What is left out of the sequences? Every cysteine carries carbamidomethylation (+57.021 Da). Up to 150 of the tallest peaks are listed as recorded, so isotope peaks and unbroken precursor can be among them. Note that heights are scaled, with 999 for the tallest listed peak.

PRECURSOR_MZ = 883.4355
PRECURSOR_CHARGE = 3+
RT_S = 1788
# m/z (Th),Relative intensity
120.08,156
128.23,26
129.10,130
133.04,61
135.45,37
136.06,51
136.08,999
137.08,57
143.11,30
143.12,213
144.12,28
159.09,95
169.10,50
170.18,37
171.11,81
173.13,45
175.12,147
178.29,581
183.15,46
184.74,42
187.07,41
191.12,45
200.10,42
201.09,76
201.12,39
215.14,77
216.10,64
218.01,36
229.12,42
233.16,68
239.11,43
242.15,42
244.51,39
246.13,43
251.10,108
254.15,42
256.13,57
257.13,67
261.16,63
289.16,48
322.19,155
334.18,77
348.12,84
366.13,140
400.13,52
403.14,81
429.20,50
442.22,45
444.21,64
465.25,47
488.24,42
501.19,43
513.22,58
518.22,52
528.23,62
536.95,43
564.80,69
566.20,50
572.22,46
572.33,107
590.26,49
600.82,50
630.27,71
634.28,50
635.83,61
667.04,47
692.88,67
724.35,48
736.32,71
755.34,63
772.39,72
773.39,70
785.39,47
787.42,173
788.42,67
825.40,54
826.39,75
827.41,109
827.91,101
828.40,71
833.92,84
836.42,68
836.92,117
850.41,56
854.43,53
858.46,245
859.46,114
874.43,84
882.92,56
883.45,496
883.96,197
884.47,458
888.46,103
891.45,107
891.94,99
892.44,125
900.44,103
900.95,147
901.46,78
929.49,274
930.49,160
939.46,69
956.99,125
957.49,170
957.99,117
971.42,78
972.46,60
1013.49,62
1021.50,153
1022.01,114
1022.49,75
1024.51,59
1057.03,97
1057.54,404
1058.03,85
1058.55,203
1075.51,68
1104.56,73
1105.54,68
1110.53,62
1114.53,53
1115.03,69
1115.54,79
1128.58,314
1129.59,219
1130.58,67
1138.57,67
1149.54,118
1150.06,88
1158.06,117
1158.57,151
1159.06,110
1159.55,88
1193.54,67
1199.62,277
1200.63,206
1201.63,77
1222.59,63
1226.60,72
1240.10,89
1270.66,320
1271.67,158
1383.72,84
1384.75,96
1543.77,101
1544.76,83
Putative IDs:
#1 GLYSDAELQQCLAAAQAASQHIFR: high, 99%
Modified residues: only the fixed ones
Error: +1.3 ppm
Intensity explained: 59%
Bonds covered: 20 of 23
Species: Mus musculus
Order not fixed by the main ion series: G1-L2, S19-Q20, H21-I22
Fragment assignments: 175.12 (y1), 322.19 (y2), 572.33 (y4), 787.42 (y6), 858.46 (y7), 929.49 (y8), 465.25 (y8++), 1057.54 (y9), 1128.58 (y10), 564.80 (y10++), 1199.62 (y11), 1270.66 (y12), 635.83 (y12++), 1383.72 (y13), 1543.77 (y14), 772.39 (y14++), 836.42 (y15++), 900.44 (y16++), 956.99 (y17++), 1021.50 (y18++), 1057.03 (y19++), 1114.53 (y20++), 1158.06 (y21++), 171.11 (b2), 334.18 (b3), 736.32 (b7), 827.41 (y15-H2O++), 891.45 (y16-H2O++), 891.94 (y16-NH3++), 1105.54 (y20-H2O++), 1149.54 (y21-NH3++), 518.22 (b5-H2O), 143.12 (a2), 187.07 (internal-DA), 200.10 (internal-AQ), 201.09 (internal-AE), 216.10 (internal-SQ), 233.16 (internal-IF-CO), 242.15 (internal-LQ), 251.10 (internal-YS), 257.13 (internal-QQ), 261.16 (internal-IF), 348.12 (internal-YSD-H2O), 366.13 (internal-YSD), 403.14 (internal-SDAE), 120.08 (imm(F)), 133.04 (imm(C(cam))), 136.08 (imm(Y)), 137.08 (imm(Y) 13C), 144.12 (a2 13C), 788.42 (y6 13C), 827.91 (y15-H2O++ 13C), 836.92 (y15++ 13C), 859.46 (y7 13C), 892.44 (y16-NH3++ 13C), 900.95 (y16++ 13C), 901.46 (y16++ 13C2), 930.49 (y8 13C), 957.49 (y17++ 13C), 957.99 (y17++ 13C2), 1022.01 (y18++ 13C), 1058.55 (y9 13C), 1115.03 (y20++ 13C), 1115.54 (y20++ 13C2), 1129.59 (y10 13C), 1200.63 (y11 13C), 1201.63 (y11 13C2), 1271.67 (y12 13C), 1544.76 (y14 13C)

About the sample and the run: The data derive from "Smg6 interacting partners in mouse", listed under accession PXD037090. The sample was sourced from Mus musculus. Conditions of this sample: material: chromatoid body from testis; genotype: control (Smg6 floxed, Ngn3-Cre negative); extract: DDX4 immunoprecipitation (chromatoid body isolation). Digestion was done with trypsin. MS instrument: LTQ Orbitrap Elite | fragmentation: HCD.